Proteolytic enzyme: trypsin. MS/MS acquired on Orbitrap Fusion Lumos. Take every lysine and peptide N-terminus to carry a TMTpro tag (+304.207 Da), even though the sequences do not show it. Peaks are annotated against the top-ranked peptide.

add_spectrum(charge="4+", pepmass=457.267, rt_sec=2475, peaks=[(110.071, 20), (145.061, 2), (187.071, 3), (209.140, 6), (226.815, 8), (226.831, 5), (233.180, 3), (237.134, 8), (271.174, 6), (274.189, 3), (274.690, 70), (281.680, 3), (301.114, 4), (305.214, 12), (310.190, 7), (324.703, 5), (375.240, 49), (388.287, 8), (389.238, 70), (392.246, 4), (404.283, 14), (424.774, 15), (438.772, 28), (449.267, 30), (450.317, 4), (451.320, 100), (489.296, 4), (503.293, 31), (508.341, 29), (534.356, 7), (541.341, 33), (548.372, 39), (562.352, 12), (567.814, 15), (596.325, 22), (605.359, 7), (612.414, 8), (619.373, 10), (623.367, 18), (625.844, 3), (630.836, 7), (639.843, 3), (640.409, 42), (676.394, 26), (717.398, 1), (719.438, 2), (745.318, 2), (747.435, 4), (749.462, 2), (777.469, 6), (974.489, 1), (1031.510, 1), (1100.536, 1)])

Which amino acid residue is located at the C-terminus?
Lysine, i.e. K.

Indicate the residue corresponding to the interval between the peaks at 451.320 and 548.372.
The gap amounts to 97.052; the matching residue is proline (P) at residue mass 97.053.

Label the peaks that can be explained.
y1	451.320
y2	548.372
y2++	274.690
b1	404.283
b2	541.341
b2++	271.174
b3	640.409
b4	777.469
b4++	389.238
b5++	438.772
b6++	503.293
b7++	567.814
b8++	596.325
b9++	639.843
b9-H2O++	630.836
a3	612.414
internal-GS	145.061
internal-EG	187.071
internal-HV-CO	209.140
internal-HV	237.134
H immonium	110.071
intact tag	305.214

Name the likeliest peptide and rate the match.
VHVHVEEGSPK [0.99]

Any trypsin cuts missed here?
None were missed.

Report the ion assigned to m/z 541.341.
At m/z 541.341 the ion is b2, which denotes the first 2 residues (VH), charge 1+.